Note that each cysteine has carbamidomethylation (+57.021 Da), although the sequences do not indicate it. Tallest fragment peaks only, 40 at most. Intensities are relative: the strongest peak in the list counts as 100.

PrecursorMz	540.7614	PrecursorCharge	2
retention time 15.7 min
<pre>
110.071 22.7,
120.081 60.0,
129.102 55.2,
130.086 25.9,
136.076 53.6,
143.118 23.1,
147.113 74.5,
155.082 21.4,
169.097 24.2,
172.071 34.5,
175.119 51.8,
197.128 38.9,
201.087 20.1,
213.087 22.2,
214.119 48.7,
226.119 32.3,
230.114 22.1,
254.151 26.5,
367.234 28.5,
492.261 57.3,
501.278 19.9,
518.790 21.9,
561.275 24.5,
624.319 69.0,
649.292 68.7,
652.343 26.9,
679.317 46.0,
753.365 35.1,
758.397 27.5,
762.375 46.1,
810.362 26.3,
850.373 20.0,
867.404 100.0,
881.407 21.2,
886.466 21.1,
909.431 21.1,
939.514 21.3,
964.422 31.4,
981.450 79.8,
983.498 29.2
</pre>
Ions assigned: 120.08 [Imm-F]; 129.10 [y(1)-H2O]; 130.09 [y(1)-NH3]; 147.11 [y(1)]; 214.12 [b(2)]; 624.32 [y(5)]; 753.37 [y(6)]; 850.37 [y(7)-NH3]; 867.40 [y(7)]; 964.42 [y(8)-NH3]; 981.45 [y(8)]
Possible sequences: {"VNNEGCFIK": "99%"}
Modifications: only the fixed ones
Elemental formula: C46H73N13O15S
Theoretical neutral mass: 1079.5070 Da
Explained intensity: 40%
Backbone bonds with an ion: 5 of 8
From protein: Tetraspanin-6 (TSPAN6, O43657)
Precursor neutral mass: 1079.508 Da

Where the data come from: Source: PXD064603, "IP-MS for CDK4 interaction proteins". Sample species: Homo sapiens. Conditions of this sample: strain: HEK-293T; material: cells; genotype: Flag-CDK4 overexpression; treatment: anti-Flag immunoprecipitation; time: 48 h after transfection; extract: Flag M2-agarose pull-down, SDS-PAGE. The proteins were cleaved with trypsin. Instrument = Orbitrap Fusion Lumos; fragmentation = HCD.